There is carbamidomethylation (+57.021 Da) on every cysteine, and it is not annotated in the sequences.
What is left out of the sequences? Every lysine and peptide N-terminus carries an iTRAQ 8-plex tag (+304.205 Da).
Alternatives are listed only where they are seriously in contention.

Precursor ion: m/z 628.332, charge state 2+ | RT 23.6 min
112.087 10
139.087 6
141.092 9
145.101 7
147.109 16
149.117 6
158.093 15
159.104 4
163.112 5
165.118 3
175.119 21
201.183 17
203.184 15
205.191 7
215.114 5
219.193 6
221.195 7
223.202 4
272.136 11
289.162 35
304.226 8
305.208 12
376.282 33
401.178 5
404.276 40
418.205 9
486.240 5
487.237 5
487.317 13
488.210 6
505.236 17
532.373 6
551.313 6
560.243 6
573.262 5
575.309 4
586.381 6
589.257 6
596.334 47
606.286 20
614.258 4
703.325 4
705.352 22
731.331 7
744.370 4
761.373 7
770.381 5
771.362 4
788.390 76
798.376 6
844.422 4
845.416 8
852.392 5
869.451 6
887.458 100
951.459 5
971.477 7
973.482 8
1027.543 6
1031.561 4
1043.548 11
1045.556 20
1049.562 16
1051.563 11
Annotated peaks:
y1: 175.119
y3: 289.162
y4: 418.205
y5: 505.236
y6: 606.286
y7: 705.352
y8: 852.392
b1: 404.276
b2: 551.313
y1-NH3: 158.093
y2-NH3: 215.114
y3-NH3: 272.136
y4-NH3: 401.178
y5-NH3: 488.210
y6-NH3: 589.257
y8-CH4SO: 788.390
b2-CH4SO: 487.317
a1: 376.282
precursor-CH4SO 2+: 596.334
imm(R-NH3): 112.087
Best hit: VM[Oxidation]VTSEGGR - 0.99
PTMs: oxidation on M2 | Chemical formula: C44[13C]7H90N15[15N]O18S | Backbone bonds with an ion: 7 of 8 | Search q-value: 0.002 | Measured neutral mass: 1254.649 Da | Order not shown by the fragments: none

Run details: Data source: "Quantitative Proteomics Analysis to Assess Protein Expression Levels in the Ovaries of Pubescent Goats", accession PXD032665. Sample organism: Capra hircus. Sample details: strain: Anhui white goat; material: ovary; itraq mix: prepubertal and pubertal ovaries. Protease used: trypsin. Instrument for these spectra: Q Exactive HF.